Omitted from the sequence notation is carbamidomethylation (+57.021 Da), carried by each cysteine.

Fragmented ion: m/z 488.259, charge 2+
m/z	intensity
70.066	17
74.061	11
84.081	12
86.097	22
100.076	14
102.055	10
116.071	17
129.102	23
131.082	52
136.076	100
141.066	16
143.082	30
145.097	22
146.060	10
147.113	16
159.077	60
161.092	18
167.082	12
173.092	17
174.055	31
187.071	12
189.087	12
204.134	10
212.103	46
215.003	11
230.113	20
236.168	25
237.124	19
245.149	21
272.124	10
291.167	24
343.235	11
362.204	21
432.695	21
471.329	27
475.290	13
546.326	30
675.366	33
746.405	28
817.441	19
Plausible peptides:
#1 ASAAEALASGK (prob. 0.99)
Formula: C40H70N12O16
Protein: W2 domain-containing protein (Esi_0163_0043, D7FM33)
Organism: Ectocarpus siliculosus
Observed mass: 974.503 Da
Residues whose order the peaks leave open: A1-S2
Peak identities: {"imm. K-17": 84.081, "imm. L/I": 86.097, "imm. E": 102.055, "y1-18": 129.102, "a2": 131.082, "b2-18": 141.066, "internal AA": 143.082, "y1": 147.113, "b2": 159.077, "y2": 204.134, "b3-18": 212.103, "b3": 230.113, "internal AAE": 272.124, "y3": 291.167, "y4": 362.204, "y5": 475.290, "y6": 546.326, "y7": 675.366, "y8": 746.405, "y9": 817.441}

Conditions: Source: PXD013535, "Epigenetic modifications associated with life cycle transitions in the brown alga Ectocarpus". Species sampled: Ectocarpus siliculosus. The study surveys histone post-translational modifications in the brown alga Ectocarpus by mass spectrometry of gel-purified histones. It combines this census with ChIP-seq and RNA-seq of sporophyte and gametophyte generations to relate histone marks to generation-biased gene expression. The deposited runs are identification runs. Sample details: strain: Ec32; material: histones from isolated nuclei; extract: acid-extracted histones, SDS-PAGE gel band, protease digest. The proteins had been digested by trypsin. Instrument: Q Exactive HF-X (fragmentation by HCD).